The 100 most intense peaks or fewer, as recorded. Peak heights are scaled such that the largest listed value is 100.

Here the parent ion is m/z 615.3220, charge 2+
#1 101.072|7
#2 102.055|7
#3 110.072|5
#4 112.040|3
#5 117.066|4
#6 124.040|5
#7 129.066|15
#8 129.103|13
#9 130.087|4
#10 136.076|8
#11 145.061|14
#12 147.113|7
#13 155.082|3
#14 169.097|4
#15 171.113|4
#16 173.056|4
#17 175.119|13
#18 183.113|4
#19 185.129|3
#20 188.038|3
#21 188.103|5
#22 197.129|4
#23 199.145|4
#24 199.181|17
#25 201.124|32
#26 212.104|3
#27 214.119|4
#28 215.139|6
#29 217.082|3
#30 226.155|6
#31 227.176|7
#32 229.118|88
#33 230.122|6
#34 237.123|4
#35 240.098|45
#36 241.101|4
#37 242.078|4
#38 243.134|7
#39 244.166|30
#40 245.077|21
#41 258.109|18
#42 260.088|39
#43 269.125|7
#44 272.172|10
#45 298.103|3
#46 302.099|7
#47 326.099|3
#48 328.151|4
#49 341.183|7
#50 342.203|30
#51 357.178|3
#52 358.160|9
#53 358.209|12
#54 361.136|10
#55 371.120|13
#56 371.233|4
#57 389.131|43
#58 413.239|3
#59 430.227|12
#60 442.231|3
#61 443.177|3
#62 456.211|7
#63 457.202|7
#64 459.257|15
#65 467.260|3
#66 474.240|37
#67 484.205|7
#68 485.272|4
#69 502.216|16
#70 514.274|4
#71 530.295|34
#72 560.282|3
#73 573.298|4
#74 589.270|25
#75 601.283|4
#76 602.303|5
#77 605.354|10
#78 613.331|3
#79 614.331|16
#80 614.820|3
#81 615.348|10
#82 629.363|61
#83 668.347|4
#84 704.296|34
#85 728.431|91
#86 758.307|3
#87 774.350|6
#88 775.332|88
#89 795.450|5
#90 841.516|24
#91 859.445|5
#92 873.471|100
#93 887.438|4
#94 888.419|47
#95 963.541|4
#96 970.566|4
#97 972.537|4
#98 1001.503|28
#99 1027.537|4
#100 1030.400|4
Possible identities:
1. SGDEIVVATNPK (0.99)
Modified residues: none
Formula: C52H88N14O20
Monoisotopic mass: 1228.6299 Da
Mass error: -0.4 ppm
Explained intensity: 37%
Peak assignments:
| m/z | ion |
|---|---|
| 147.113 | y1 |
| 244.166 | y2 |
| 358.209 | y3 |
| 459.257 | y4 |
| 530.295 | y5 |
| 629.363 | y6 |
| 728.431 | y7 |
| 841.516 | y8 |
| 970.566 | y9 |
| 145.061 | b2 |
| 260.088 | b3 |
| 389.131 | b4 |
| 502.216 | b5 |
| 601.283 | b6 |
| 129.103 | y1-H2O |
| 130.087 | y1-NH3 |
| 226.155 | y2-H2O |
| 341.183 | y3-NH3 |
| 442.231 | y4-NH3 |
| 242.078 | b3-H2O |
| 371.120 | b4-H2O |
| 484.205 | b5-H2O |
| 117.066 | a2 |
| 361.136 | a4 |
| 302.099 | internal GDE |
| 342.203 | internal EIV |
| 358.160 | internal DEI |
| 102.055 | immonium E |

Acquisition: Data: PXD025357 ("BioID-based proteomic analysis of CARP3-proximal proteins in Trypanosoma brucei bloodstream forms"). Taxon: Trypanosoma brucei. Sample details: material: cells; time: bloodstream form. The peptides come from proteins digested with trypsin. Recorded on Q Exactive. Peaks come from MaxQuant's processed lists, in which most multiply charged fragments are given as 1+.